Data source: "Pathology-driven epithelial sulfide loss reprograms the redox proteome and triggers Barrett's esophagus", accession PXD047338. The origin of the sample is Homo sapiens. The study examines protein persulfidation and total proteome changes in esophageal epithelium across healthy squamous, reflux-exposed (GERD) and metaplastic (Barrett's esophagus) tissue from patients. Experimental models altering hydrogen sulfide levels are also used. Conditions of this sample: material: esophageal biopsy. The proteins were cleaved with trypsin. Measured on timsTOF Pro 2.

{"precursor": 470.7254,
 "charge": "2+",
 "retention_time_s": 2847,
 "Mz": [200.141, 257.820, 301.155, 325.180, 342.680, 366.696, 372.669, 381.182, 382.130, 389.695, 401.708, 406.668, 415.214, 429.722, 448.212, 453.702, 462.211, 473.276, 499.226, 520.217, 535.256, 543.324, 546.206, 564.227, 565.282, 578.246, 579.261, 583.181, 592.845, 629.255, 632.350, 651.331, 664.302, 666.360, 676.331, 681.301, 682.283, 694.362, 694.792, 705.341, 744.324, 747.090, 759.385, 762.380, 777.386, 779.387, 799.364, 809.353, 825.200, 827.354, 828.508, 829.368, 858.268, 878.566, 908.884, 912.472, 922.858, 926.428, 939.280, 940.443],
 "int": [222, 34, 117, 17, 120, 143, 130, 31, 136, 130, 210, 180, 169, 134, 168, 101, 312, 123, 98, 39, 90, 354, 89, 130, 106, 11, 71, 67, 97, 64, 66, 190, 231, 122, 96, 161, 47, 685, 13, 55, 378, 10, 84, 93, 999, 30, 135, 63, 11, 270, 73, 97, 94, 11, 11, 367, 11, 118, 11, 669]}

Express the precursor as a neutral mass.
Neutral mass: 939.436 Da; formula: (m/z − 1.00728) × 2.

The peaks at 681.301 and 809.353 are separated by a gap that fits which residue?
A gap of 128.052 fits glutamine (Q), residue mass 128.059.

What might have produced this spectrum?
YLEQM[+15.9949]QI (99%)

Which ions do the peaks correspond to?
{"prec-NH3^2": 462.21, "y4": 535.26, "y5": 664.30, "b5": 681.30, "y6-H2O": 759.39, "y6": 777.39, "b6": 809.35}

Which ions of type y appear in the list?
y4, y5 and y6.